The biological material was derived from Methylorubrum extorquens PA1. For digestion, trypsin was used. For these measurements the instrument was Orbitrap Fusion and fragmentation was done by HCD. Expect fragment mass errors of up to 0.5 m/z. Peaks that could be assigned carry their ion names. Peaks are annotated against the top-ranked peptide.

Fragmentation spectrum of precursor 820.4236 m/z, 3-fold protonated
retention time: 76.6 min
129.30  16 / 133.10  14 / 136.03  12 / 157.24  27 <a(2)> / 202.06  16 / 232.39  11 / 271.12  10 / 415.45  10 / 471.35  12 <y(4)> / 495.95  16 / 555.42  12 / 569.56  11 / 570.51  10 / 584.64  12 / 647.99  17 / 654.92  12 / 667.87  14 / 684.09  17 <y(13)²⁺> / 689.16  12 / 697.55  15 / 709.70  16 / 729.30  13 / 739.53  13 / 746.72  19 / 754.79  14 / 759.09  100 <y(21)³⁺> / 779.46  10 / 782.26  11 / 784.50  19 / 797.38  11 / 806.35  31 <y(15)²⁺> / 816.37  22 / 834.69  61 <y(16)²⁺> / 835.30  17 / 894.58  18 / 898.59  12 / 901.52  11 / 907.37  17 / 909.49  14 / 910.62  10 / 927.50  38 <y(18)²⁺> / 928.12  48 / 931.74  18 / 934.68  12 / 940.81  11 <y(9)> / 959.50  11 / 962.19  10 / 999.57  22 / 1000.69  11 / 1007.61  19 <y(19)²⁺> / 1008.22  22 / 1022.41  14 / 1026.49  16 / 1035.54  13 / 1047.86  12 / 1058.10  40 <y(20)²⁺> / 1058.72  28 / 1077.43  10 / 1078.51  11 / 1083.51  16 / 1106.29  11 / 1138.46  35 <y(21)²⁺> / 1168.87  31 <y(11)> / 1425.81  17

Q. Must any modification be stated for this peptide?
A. Yes - carbamidomethylation on C3 and carbamidomethylation on C5.

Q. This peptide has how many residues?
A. The peptide has 23 residues.

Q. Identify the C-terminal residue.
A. It is lysine (K).

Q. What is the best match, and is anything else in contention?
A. LAC[Carbamidomethyl]TC[Carbamidomethyl]SVGDEVVLDGEALVKVPK, probability 0.99